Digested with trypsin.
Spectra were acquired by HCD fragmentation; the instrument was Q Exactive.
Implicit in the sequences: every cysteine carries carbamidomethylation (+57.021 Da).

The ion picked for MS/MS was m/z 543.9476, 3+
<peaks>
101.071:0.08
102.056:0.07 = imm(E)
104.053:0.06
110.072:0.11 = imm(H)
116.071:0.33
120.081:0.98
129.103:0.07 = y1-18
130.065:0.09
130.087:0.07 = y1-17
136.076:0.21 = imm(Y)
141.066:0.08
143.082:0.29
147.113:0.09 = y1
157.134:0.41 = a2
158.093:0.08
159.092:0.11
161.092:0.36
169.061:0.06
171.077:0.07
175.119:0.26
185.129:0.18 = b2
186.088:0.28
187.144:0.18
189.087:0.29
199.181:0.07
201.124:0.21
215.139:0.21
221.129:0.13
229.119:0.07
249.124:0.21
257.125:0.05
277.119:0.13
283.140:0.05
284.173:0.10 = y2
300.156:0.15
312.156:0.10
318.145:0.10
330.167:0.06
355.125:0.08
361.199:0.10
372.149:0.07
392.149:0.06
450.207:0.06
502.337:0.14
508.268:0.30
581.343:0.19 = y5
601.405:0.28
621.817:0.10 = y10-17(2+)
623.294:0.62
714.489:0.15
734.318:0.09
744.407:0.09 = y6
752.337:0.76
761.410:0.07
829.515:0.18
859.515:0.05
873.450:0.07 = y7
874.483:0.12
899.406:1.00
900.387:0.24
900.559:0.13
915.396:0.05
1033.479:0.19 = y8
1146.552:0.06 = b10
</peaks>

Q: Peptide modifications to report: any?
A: No, there is none to report.

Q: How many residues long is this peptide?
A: Length: 14 residues.

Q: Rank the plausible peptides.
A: {"ALADIICEYPSIHK": "confident, 99%"}

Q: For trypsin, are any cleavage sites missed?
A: No site was missed.

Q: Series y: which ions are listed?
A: y1, y2, y5, y6, y7 and y8.

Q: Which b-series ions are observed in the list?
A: b2 and b10.